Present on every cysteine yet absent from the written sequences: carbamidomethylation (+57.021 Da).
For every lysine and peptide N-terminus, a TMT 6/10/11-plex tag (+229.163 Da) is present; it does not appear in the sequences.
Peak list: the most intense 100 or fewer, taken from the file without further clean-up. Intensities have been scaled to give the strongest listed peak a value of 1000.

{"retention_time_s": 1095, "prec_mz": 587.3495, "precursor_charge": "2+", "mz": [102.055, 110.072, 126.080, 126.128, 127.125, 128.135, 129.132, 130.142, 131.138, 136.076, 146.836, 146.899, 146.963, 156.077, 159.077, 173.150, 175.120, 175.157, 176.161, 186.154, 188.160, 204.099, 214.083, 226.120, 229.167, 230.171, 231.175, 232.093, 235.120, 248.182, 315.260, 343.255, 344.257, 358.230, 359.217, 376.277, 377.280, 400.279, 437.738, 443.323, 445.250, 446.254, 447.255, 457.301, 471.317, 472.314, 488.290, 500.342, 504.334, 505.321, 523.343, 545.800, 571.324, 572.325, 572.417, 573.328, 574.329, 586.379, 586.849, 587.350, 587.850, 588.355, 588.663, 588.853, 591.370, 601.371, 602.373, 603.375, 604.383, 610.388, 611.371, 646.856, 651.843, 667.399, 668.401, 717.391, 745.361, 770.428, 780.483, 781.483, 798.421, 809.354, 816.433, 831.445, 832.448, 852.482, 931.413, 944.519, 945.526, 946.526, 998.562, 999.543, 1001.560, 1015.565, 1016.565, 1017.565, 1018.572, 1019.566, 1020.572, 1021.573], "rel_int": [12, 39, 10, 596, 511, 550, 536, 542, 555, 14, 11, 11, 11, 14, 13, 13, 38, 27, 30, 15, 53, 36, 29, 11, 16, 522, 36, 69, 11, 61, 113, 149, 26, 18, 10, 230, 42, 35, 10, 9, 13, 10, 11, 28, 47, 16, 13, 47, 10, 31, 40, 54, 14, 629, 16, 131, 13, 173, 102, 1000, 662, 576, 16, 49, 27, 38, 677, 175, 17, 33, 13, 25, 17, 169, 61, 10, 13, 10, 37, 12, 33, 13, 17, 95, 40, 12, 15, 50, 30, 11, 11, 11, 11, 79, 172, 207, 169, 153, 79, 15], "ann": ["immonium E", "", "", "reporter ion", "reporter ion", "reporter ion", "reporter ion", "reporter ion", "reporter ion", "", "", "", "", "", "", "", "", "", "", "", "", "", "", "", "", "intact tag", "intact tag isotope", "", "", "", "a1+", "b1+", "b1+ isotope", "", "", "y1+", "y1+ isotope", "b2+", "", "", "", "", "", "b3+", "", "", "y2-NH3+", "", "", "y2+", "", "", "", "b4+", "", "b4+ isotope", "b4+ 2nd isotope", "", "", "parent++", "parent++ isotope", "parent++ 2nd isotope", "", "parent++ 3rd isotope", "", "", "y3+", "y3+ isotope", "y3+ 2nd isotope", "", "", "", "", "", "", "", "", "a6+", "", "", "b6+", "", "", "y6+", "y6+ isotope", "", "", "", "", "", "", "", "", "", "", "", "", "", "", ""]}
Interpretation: LGGDPEK
Assignment confidence: 99%
PTMs: only the fixed ones
Elemental formula: C46[13C]8H90N10[15N]2O16
Monoisotopic mass: 1172.6807 Da
Matched intensity: 76%
Observed mass: 1172.684 Da

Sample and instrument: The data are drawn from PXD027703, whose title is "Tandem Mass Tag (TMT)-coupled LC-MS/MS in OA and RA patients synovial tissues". The analysed material came from Homo sapiens. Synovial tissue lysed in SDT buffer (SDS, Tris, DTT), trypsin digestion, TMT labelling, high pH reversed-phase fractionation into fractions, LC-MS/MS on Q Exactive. Proteins were subjected to digestion with trypsin. Fragment spectra were generated by HCD and measured on Q Exactive.